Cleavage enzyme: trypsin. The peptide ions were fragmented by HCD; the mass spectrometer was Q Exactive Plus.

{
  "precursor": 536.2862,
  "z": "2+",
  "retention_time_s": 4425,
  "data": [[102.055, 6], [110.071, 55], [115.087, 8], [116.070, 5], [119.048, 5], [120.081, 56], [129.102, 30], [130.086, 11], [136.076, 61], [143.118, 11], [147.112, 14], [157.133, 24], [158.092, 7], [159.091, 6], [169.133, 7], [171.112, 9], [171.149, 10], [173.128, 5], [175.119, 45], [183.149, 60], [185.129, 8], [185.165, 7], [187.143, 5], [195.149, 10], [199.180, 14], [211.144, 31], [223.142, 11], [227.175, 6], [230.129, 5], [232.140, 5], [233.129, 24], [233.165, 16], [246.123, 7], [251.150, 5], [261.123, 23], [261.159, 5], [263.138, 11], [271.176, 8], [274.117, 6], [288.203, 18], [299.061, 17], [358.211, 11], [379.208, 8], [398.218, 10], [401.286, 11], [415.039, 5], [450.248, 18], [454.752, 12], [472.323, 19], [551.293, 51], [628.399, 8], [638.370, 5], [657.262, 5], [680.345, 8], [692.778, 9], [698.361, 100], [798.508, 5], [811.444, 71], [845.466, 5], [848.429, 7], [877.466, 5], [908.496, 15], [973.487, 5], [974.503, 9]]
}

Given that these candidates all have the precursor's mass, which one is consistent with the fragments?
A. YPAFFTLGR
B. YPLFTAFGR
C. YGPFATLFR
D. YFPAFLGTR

Candidate B. Ion matches (b and y): 6 for A, 10 for B, 3 for C and 3 for D.

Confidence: 99%
What each peak is: 120.081: imm. F; 136.076: imm. Y; 158.092: y1-NH3; 175.119: y1; 183.149: internal PL-CO; 211.144: internal PL; 232.140: y2; 233.129: a2; 233.165: internal LF-CO; 261.123: b2; 261.159: internal LF; 358.211: internal PLF; 379.208: y3; 450.248: y4; 454.752: y8^2; 551.293: y5; 680.345: y6-H2O; 698.361: y6; 811.444: y7; 908.496: y8